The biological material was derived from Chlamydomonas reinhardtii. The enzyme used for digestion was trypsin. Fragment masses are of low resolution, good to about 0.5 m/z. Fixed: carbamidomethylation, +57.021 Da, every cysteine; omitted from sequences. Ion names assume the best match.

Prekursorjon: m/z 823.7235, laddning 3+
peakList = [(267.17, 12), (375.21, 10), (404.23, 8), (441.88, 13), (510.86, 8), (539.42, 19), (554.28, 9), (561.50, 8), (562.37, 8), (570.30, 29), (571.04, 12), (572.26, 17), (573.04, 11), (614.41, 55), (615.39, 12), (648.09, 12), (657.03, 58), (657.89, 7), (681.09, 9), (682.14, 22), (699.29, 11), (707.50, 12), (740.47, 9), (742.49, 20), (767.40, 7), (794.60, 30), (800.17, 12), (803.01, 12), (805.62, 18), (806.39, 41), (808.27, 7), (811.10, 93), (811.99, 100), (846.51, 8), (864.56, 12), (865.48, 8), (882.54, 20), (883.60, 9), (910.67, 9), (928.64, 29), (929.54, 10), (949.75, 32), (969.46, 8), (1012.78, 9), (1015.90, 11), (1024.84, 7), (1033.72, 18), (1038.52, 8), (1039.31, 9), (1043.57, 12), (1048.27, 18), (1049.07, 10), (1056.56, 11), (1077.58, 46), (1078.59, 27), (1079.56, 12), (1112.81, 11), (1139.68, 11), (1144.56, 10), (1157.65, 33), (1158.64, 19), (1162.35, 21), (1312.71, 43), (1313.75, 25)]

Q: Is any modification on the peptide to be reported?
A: No.

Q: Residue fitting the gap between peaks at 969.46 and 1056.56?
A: The gap amounts to 87.10; the matching residue is serine (S) at residue mass 87.03.

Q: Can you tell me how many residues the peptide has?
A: 26 residues.

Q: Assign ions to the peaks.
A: y3 375.21; b4 404.23; b6-H2O 554.28; b13-H2O²⁺ 570.30; b6 572.26; y6 614.41; y6 isotope 615.39; y13²⁺ 657.03; y14²⁺ 707.50; b8 740.47; y7 742.49; y16²⁺ 794.60; b18²⁺ 800.17; b19²⁺ or b10-H2O 864.56; b10 882.54; b10 isotope 883.60; y9 or b20²⁺ 928.64; y20²⁺ 949.75; b11 969.46; b22²⁺ 1012.78; y22²⁺ 1033.72; b12-H2O 1038.52; y10 1043.57; b23²⁺ 1048.27; b12 1056.56; b24²⁺ 1112.81; y11 1144.56; b13 1157.65; b13 isotope 1158.64; b25²⁺ or y25-H2O²⁺ 1162.35; y13 1312.71; y13 isotope 1313.75

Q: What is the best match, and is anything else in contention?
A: QSSTPAPAAASSTPATDGEQPAAEVK
Probability: 98%

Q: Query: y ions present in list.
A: y3, y6, y7, y10, y11, y13, y14, y16, y20 and y22.